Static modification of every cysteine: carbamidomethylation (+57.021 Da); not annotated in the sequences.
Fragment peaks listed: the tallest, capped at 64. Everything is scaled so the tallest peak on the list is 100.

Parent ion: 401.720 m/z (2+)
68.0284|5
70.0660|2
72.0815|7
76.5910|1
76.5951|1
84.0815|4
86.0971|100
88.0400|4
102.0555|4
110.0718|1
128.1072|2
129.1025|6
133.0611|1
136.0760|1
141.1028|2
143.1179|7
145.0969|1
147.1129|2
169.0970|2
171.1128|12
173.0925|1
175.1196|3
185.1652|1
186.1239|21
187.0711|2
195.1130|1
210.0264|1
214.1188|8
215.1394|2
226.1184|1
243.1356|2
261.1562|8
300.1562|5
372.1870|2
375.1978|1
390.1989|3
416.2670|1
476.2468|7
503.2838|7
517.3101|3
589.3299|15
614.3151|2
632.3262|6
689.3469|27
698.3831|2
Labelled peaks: {"y1 +K": 147.1129, "y2 +N": 261.1562, "y3 +E": 390.1989, "y4 +L": 503.2838, "y5 +E": 632.3262, "y6 +G": 689.3469, "b2 +LG": 171.1128, "b3 +E": 300.1562, "y1-H2O": 129.1025, "y3-H2O": 372.1870, "y5-H2O": 614.3151, "a2": 143.1179, "internal GE": 187.0711, "internal EL-CO": 215.1394, "internal EL": 243.1356, "K-NH3 immonium": 84.0815, "L/I immonium": 86.0971, "E immonium": 102.0555}
Assignment: LGELENK, probability 0.99
Modifications: none | Calculated monoisotopic mass: 801.4232 Da | Matched intensity: 67% | Bond coverage: 6 of 6 | Neutral mass: 801.425 Da

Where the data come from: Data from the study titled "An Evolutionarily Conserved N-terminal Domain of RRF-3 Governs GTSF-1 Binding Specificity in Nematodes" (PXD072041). Organisms in this study: Caenorhabditis briggsae and Pristionchus pacificus. Experimental condition: material: whole animals (gravid adults); genotype: wild type; treatment: IgG control (rabbit IgG); time: adult; extract: immunoprecipitation. The proteins were cleaved with trypsin. Instrument: Q Exactive Plus; fragmentation: HCD.